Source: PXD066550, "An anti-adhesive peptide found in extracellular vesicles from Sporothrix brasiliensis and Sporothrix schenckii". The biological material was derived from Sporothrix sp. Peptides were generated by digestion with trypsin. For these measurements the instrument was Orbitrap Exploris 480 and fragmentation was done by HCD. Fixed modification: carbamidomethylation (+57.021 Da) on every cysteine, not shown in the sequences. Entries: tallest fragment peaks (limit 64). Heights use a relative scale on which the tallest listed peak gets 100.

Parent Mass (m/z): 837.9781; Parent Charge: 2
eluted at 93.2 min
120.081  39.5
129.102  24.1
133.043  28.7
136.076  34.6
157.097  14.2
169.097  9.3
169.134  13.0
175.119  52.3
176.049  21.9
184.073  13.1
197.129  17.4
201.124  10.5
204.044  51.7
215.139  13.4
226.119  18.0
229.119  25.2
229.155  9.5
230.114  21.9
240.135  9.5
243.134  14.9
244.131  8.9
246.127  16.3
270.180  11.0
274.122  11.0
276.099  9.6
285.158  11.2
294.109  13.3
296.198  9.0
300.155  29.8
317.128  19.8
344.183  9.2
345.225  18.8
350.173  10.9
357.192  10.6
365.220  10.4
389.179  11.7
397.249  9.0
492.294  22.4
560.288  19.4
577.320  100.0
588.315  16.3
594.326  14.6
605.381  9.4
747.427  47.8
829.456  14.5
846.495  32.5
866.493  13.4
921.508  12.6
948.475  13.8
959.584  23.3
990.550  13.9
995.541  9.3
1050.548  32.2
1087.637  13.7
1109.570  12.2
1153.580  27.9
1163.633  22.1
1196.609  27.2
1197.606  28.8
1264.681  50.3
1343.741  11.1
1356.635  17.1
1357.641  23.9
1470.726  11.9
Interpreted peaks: 175.119 [y1+ +R] | 577.320 [y5+] | 747.427 [y7+ +GI] | 846.495 [y8+ +V] | 959.584 [y9+ +L] | 1087.637 [y10+ +Q] | 157.097 [b1+ +(carb)-L] | 270.180 [b2+ +L] | 588.315 [b5+ +GNF] | 829.456 [b7+ +QL] | 560.288 [y5-NH3+] | 129.102 [a1+] | 285.158 [int. LGN] | 365.220 [int. GIPP] | 120.081 [imm F]
Leading candidate: (carb)-LLGNFQLVGIPPAHR (confidence 0.90)
Molecular formula: C77H123N23O19
Theoretical neutral mass: 1673.9366 Da
Precursor mass error: +3.0 ppm
Explained intensity: 33%
Observed mass: 1673.942 Da
Order not fixed by the main ion series: G3-F5, G9-I10, P11-H14